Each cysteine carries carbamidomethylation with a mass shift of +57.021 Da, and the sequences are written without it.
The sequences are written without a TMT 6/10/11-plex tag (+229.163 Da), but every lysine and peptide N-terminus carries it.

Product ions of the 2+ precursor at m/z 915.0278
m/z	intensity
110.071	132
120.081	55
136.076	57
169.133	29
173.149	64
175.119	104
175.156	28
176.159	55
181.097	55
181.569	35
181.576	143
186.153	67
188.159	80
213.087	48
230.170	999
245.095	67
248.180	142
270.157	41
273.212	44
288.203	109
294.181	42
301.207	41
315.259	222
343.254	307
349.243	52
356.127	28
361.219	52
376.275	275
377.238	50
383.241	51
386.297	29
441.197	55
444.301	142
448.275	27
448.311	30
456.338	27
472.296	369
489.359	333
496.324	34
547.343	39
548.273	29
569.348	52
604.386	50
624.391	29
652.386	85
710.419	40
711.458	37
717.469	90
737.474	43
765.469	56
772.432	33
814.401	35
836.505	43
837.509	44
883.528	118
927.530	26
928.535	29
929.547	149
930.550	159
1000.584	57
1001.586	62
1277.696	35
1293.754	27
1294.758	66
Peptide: LEPM[+15.9949]IAPDLDLK
Estimated confidence: very strong
Other contenders: n/a
Calculated mass: 1828.0422 Da
Mass error: -0.6 ppm
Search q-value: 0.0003
Protein: SEC23-interacting protein (Sec23ip, Q6NZC7)
Observed mass: 1828.041 Da
Residues whose order the peaks leave open: M4-I5, P7-D8
Fragment matches: y1 = 376.28 | y2 = 489.36 | y3 = 604.39 | y4 = 717.47 | y6 = 929.55 | y7 = 1000.58 | b1 = 343.25 | b2 = 472.30 | b3 = 569.35 | y10-CH4SO = 1293.75 | b4-CH4SO = 652.39 | b5-CH4SO = 765.47 | b6-CH4SO = 836.51 | a1 = 315.26 | a2 = 444.30 | int(PDLD) = 441.20 | whole tag = 230.17 | b6-CH4SO 13C = 837.51 | y6 13C = 930.55 | y7 13C = 1001.59

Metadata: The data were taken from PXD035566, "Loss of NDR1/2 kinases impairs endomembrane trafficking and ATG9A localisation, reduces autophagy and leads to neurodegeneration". The analysed material came from Mus musculus. Conditions of this sample: strain: C57BL/6J background; material: hippocampus; time: postnatal day 20; extract: total proteome (phospho-enrichment flow-through), high-pH reversed-phase fraction; tmt mix: 5 control and 5 Ndr1/2 double knockout hippocampi; fraction: high-pH fraction 4. Enzyme: trypsin. Spectra were recorded on Orbitrap Eclipse using HCD fragmentation.